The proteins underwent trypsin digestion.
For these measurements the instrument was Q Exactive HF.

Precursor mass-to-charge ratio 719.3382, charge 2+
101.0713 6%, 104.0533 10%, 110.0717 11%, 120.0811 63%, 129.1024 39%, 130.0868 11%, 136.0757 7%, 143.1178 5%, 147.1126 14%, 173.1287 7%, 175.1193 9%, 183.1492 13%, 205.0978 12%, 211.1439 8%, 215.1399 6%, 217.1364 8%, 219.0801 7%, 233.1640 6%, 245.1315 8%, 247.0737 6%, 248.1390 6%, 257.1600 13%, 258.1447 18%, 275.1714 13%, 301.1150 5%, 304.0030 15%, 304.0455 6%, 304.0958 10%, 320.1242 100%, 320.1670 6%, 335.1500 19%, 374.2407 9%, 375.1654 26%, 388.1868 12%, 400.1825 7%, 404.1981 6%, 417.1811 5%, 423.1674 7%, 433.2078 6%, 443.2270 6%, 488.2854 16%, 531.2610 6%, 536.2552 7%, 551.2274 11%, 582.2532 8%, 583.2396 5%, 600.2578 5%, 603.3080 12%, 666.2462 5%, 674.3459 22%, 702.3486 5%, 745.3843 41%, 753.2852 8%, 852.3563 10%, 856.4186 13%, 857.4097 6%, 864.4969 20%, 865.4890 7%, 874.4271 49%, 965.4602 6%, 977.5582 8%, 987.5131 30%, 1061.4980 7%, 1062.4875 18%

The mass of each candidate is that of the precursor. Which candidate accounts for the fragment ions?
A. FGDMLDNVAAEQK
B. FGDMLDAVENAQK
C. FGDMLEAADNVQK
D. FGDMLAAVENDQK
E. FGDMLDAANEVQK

Choice C (FGDMLEAADNVQK). Ion types: b and y; matched: 6 for A, 6 for B, 11 for C, 6 for D and 7 for E.

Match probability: 99%
Marked peaks: immonium Q (101.0713) | immonium M (104.0533) | immonium F (120.0811) | y1-H2O (129.1024) | y1-NH3 (130.0868) | y1 (147.1126) | b2 (205.0978) | internal-ML-CO (217.1364) | internal-DM-CO (219.0801) | internal-ML (245.1315) | internal-DM (247.0737) | y2-H2O (257.1600) | y2-NH3 (258.1447) | y2 (275.1714) | internal-ADN (301.1150) | internal-GDM (304.0958) | b3 (320.1242) | y3 (374.2407) | internal-ADNV (400.1825) | internal-GDML (417.1811) | y4 (488.2854) | y5 (603.3080) | y6 (674.3459) | y7 (745.3843) | y8-H2O (856.4186) | y8-NH3 (857.4097) | y8 (874.4271) | y9 (987.5131)